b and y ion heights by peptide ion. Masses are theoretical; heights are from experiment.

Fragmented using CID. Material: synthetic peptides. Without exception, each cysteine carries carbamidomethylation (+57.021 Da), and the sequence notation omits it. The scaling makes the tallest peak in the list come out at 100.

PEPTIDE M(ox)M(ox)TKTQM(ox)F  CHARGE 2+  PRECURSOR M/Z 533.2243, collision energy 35
166.09 (3) y1
295.08 (12) b2
313.12 (10) y2
313.14 (10) b5^2
377.17 (3) b6^2
386.19 (18) y6^2
396.13 (6) b3
450.68 (47) b7^2
459.71 (57) y7^2
524.22 (100) b4
542.23 (2) y4
625.27 (1) b5
670.32 (6) y5
753.33 (15) b6
771.37 (17) y6
900.36 (2) b7
918.41 (1) y7

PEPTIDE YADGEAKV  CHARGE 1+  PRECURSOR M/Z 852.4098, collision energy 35
246.18 (1) y2
317.22 (38) y3
350.13 (15) b3
407.16 (1) b4
446.26 (3) y4
503.28 (100) y5
536.20 (45) b5
607.24 (100) b6
618.31 (34) y6
689.35 (5) y7
735.33 (61) b7

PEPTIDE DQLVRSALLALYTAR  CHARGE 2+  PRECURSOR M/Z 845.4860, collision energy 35
244.09 (1) b2
347.20 (1) y3
357.18 (2) b3
404.24 (1) y7^2
442.25 (1) b8^2
456.25 (1) b4
496.30 (1) y9^2
510.27 (1) y4
534.31 (1) b10^2
590.86 (1) b11^2
612.35 (2) b5
617.87 (1) y11^2
623.35 (2) y5
667.40 (2) y12^2
672.39 (1) b12^2
694.39 (3) y6
699.38 (1) b6
722.91 (2) b13^2
723.94 (3) y13^2
758.43 (1) b14^2
770.42 (2) b7
787.97 (100) y14^2
807.47 (4) y7
883.50 (2) b8
920.56 (3) y8
991.59 (2) y9
996.58 (3) b9
1067.62 (3) b10
1078.63 (7) y10
1180.70 (3) b11
1234.73 (1) y11
1333.80 (1) y12
1343.77 (2) b12
1444.82 (1) b13
1446.88 (1) y13
1515.85 (2) b14
1574.94 (1) y14

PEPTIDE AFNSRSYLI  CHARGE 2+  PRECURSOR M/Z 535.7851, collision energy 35
219.11 (10) b2
245.19 (39) y2
326.19 (2) y5^2
332.16 (2) b6^2
333.16 (3) b3
408.25 (3) y3
413.70 (17) b7^2
420.19 (4) b4
426.73 (16) y7^2
470.24 (100) b8^2
495.28 (5) y4
500.27 (9) y8^2
576.29 (9) b5
651.38 (5) y5
663.32 (6) b6
738.41 (12) y6
826.38 (80) b7
852.46 (41) y7
939.47 (61) b8
999.53 (1) y8

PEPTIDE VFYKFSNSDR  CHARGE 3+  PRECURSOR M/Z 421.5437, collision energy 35
175.12 (1) y1
189.09 (1) y3^2
246.11 (1) y4^2
247.14 (13) b2
289.63 (1) y5^2
290.15 (1) y2
343.19 (1) b5^2
363.16 (1) y6^2
377.18 (1) y3
386.71 (1) b6^2
410.21 (2) b3
427.21 (1) y7^2
443.73 (1) b7^2
491.22 (1) y4
508.74 (100) y8^2
538.30 (1) b4
544.76 (1) b9^2
578.25 (1) y5
582.28 (29) y9^2
685.37 (1) b5
725.32 (2) y6
772.40 (1) b6
853.42 (1) y7
886.45 (1) b7

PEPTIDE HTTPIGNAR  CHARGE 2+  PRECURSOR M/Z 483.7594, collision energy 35
175.12 (10) y1
209.11 (1) y4^2
219.11 (1) b4^2
239.11 (59) b2
246.16 (1) y2
304.16 (4) b6^2
314.18 (10) y6^2
340.16 (12) b3
360.20 (1) y3
361.19 (2) b7^2
396.70 (3) b8^2
415.23 (2) y8^2
417.22 (7) y4
437.21 (2) b4
530.30 (2) y5
550.30 (2) b5
607.32 (1) b6
627.36 (96) y6
721.36 (1) b7
728.40 (100) y7
792.40 (5) b8
829.45 (37) y8

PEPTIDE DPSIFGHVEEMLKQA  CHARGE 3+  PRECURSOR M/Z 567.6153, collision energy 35
213.09 (6) b2
218.11 (5) y2
230.15 (1) y4^2
295.67 (1) y5^2
300.12 (5) b3
346.21 (5) y3
360.19 (1) y6^2
413.20 (6) b4
427.21 (5) b8^2
459.29 (7) y4
474.25 (6) y8^2
491.74 (9) b9^2
556.26 (19) b10^2
560.27 (3) b5
571.29 (2) y10^2
590.33 (7) y5
617.29 (3) b6
621.78 (6) b11^2
644.82 (50) y11^2
678.32 (11) b12^2
701.36 (26) y12^2
719.38 (11) y6
742.37 (18) b13^2
744.88 (48) y13^2
754.35 (4) b7
793.41 (3) y14^2
806.40 (100) b14^2
848.42 (4) y7
853.42 (1) b8
947.49 (3) y8
982.46 (1) b9
1084.55 (1) y9
1111.51 (1) b10
1141.57 (1) y10
1242.55 (1) b11
1288.64 (1) y11
1355.63 (2) b12
1483.72 (1) b13

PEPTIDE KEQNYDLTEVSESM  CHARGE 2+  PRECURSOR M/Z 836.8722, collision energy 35
237.09 (5) y2
258.14 (1) b2
366.13 (4) y3
386.20 (3) b3
446.21 (1) b7^2
453.16 (24) y4
496.74 (2) b8^2
500.25 (3) b4
552.23 (21) y5
561.26 (3) b9^2
610.79 (10) b10^2
654.31 (11) b11^2
663.31 (26) b5
681.28 (20) y6
718.83 (11) b12^2
762.35 (72) b13^2
778.34 (14) b6
782.32 (29) y7
891.42 (37) b7
895.41 (7) y8
992.47 (31) b8
1010.43 (11) y9
1121.51 (38) b9
1173.50 (5) y10
1220.58 (100) b10
1287.54 (3) y11
1307.61 (14) b11
1415.60 (3) y12
1436.65 (21) b12
1523.69 (1) b13
1544.64 (1) y13

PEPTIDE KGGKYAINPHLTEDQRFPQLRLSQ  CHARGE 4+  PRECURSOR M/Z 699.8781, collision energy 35
234.11 (1) y2
240.15 (1) b7^3
243.15 (1) b3
252.15 (1) y4^2
278.16 (1) b8^3
303.17 (1) b6^2
347.19 (1) y3
356.20 (1) b10^3
371.24 (3) b4
382.22 (1) y9^3
393.89 (1) b11^3
421.25 (1) y7^2
427.58 (1) b12^3
463.25 (2) y11^3
465.26 (1) b9^2
494.78 (1) y8^2
503.29 (1) y4
506.27 (1) y12^3
533.79 (9) b10^2
534.30 (7) b5
551.62 (1) b15^3
572.83 (3) y9^2
577.64 (1) y14^3
590.34 (20) b11^2
603.65 (3) b16^3
605.34 (2) b6
616.38 (1) y5
623.33 (8) y15^3
636.86 (100) y10^2
640.86 (4) b12^2
652.67 (4) b17^3
655.68 (29) y16^3
694.38 (1) y11^2
705.38 (1) b13^2
718.42 (4) b7
731.39 (3) y18^3
744.44 (2) y6
755.07 (8) y19^3
758.90 (8) y12^2
762.89 (82) b14^2
765.41 (2) b20^3
809.42 (62) y13^2
809.42 (62) y20^3
817.44 (1) b21^3
826.92 (1) b15^2
832.47 (13) b8
841.49 (6) y7
852.12 (3) y21^3
855.13 (4) b22^3
865.96 (50) y14^2
871.13 (5) y22^3
884.15 (18) b23^3
890.14 (30) y23^3
929.52 (2) b9
934.49 (10) y15^2
978.51 (1) b17^2
983.02 (22) y16^2
988.56 (2) y8
1040.04 (7) y17^2
1066.58 (1) b10
1096.58 (3) y18^2
1132.10 (4) y19^2
1144.66 (1) y9
1147.61 (1) b20^2
1179.66 (1) b11
1213.63 (2) y20^2
1225.66 (1) b21^2
1272.72 (1) y10
1277.68 (1) y21^2
1280.71 (1) b12
1325.71 (1) b23^2
1387.74 (1) y11
1409.75 (1) b13
1524.78 (1) b14